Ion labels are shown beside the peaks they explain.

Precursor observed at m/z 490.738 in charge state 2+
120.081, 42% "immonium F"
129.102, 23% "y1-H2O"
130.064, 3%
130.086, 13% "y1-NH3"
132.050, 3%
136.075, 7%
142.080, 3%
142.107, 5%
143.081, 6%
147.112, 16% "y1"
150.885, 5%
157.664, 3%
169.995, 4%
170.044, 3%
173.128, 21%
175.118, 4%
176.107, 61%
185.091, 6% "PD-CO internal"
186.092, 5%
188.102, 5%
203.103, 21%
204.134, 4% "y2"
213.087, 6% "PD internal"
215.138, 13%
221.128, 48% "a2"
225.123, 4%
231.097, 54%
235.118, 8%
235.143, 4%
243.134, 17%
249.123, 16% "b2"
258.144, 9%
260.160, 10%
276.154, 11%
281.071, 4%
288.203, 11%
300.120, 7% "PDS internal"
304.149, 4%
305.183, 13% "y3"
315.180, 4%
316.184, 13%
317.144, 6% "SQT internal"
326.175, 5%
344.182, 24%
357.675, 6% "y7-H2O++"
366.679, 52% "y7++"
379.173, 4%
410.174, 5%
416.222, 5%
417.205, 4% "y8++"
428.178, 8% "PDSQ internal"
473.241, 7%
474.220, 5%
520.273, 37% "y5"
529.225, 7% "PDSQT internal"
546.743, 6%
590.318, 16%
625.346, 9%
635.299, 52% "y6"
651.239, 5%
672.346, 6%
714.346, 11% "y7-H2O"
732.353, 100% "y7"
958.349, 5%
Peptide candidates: {"FTPDSQTGK": "99%"}
Modified residues: none
Formula: C42H65N11O16
Calculated mass: 979.4611 Da
Explained intensity: 53%
Backbone bonds with an ion: 7 of 8
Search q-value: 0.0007
Protein match: Pre-mRNA-splicing regulator WTAP (WTAP, Q15007)
Residues: 147-155
Species: Homo sapiens
Order not shown by the fragments: S5-Q6

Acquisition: Sample source (organism): Homo sapiens. Sample conditions: strain: HEK293T; material: cells; genotype: 3x-FLAG empty vector; treatment: anti-FLAG pull-down; extract: anti-FLAG immunoprecipitation. Digest: trypsin. Acquisition details: instrument Orbitrap Fusion, fragmentation HCD.